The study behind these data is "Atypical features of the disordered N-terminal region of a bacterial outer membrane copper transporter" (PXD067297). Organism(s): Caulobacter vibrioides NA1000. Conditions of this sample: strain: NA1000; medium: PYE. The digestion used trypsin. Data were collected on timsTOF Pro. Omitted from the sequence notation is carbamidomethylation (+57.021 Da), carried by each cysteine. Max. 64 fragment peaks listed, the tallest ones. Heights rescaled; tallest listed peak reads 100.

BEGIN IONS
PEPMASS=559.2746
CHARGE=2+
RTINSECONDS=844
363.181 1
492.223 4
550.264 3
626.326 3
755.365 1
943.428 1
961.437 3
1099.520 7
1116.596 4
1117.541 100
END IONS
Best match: RPGLSDEGMR, 90%
Modifications: none | Formula: C44H76N16O16S | Matched intensity: 91% | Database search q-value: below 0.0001 | Source protein: Glucose-6-phosphate 1-dehydrogenase (zwf, A0A0H3C940) | Precursor neutral mass: 1116.535 Da | Order taken from the database: P2-D6, G8-M9
Peak assignments: 363.18 y3, 492.22 y4, 550.26 prec-H2O(2+), 626.33 b6, 755.37 b7, 943.43 b9, 961.44 y9, 1117.54 prec